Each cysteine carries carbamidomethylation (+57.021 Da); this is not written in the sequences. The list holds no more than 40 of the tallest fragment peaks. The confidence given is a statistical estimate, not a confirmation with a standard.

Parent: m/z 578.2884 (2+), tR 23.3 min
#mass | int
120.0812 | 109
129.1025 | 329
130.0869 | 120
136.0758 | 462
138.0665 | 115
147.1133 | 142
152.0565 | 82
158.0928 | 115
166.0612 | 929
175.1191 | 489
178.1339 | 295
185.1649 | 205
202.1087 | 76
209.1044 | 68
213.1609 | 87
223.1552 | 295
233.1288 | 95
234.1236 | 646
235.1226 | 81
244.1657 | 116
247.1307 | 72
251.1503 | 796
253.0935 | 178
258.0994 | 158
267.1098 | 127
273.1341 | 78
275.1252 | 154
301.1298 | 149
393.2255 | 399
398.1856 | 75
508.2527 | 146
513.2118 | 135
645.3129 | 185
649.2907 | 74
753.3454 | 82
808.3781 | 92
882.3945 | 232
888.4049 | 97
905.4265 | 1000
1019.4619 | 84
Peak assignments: 175.1191 y1 +R | 393.2255 y3 +FA | 508.2527 y4 +D | 645.3129 y5 +H | 808.3781 y6 +Y | 905.4265 y7 +P | 251.1503 b2 +IH | 158.0928 y1-NH3 | 888.4049 y7-NH3 | 247.1307 b4-H2O^2 | 223.1552 a2 | 253.0935 internal-HD | 273.1341 internal-YH-CO | 301.1298 internal-YH | 398.1856 internal-HPY | 513.2118 internal-PYHD | 120.0812 F immonium | 136.0758 Y immonium
Top candidate: IHPYHDFAR, 0.99
PTMs: none
Mass error: +0.1 ppm
Bonds covered: 6 of 8
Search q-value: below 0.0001
Measured neutral mass: 1154.562 Da
Order not shown by the fragments: I1-H2, F7-A8

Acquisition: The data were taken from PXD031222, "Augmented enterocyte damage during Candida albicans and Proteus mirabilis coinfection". The study covers Candida albicans and Proteus mirabilis HI4320. Recorded for this sample: strain: HI4320; medium: KBM cell culture medium; treatment: none (unconditioned medium); time: 5 h. Proteins were digested with trypsin. Instrument | Q Exactive HF.